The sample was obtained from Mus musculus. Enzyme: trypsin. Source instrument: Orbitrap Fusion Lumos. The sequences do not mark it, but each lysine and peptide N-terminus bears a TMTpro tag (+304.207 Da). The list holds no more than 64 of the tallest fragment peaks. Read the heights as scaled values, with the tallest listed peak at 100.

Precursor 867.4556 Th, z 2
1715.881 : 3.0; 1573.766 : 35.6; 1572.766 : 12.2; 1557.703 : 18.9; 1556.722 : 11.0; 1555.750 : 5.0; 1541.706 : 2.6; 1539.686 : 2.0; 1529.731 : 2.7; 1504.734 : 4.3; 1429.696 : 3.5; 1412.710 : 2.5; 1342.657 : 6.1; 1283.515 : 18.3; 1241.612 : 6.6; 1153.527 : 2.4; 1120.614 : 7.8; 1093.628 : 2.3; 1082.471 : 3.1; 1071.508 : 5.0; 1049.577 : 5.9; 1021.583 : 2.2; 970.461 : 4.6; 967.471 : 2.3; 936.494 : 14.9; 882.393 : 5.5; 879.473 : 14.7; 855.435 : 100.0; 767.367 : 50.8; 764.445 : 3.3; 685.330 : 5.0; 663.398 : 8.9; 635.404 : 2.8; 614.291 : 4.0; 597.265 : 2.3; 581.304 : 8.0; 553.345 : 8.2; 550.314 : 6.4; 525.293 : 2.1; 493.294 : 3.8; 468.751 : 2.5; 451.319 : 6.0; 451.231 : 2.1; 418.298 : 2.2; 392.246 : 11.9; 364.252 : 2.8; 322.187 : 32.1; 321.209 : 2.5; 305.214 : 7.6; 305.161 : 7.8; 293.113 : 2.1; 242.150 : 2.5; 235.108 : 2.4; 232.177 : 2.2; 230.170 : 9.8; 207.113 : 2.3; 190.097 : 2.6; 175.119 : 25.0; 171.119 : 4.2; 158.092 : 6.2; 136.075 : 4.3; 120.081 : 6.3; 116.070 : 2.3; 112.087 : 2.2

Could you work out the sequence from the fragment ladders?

Neutral mass 1732.897 Da (precursor m/z 867.4556, 2+).

y fragments, read from the C-terminus, starting with one water and one proton (19.018):
y1 175.119: +156.101 = R
y2 322.187: +147.068 = F
y3 451.231: +129.044 = E
y4 614.291: +163.060 = Y
y5 685.330: +71.039 = A
y7 855.435: +170.105 = maybe A + V, or G + L/I; order not shown
y8 970.461: +115.026 = D
y9 1071.508: +101.047 = T
y11 1241.612: +170.104 = maybe A + V, or G + L/I; order not shown
y12 1342.657: +101.045 = T
Step from the final y ion to the whole peptide (MH+): 391.25 = S with the terminal +304.21

The b series is read from the N-terminus and starts from a proton (1.007):
b1 392.246: +391.239 = S with the terminal +304.21
b2 493.294: +101.048 = T
b3 550.314: +57.020 = G
b4 663.398: +113.084 = L/I
b5 764.445: +101.047 = T
b6 879.473: +115.028 = D
b7 936.494: +57.021 = G
b8 1049.577: +113.083 = L/I
b9 1120.614: +71.037 = A
b11 1412.710: +292.096 = maybe E + Y; order not shown
Gap between the last b ion and the whole peptide (MH+, less water): 303.18 = maybe F + R; order not shown

The peptide assignment is STGLTDGIAYEFR, for which the calculated mass is 1732.896 Da. The mass differences alone cannot distinguish L from I.

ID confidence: 99%
Fragment annotation: R-NH3 immonium (112.087), F immonium (120.081), Y immonium (136.075), y1-NH3 (158.092), y1 (175.119), internal AY-CO (207.113), internal AY (235.108), internal GIA (242.150), internal YE (293.113), y2-NH3 (305.161), intact tag (305.214), y2 (322.187), a1 (364.252), b1 (392.246), y3 (451.231), b2 (493.294), b3 (550.314), y4-NH3 (597.265), y4 (614.291), a4 (635.404), b4 (663.398), y5 (685.330), b5 (764.445), y7 (855.435), b6 (879.473), b7 (936.494), y8 (970.461), a8 (1021.583), b8 (1049.577), y9 (1071.508), b9 (1120.614), y11 (1241.612), y12 (1342.657), b11 (1412.710)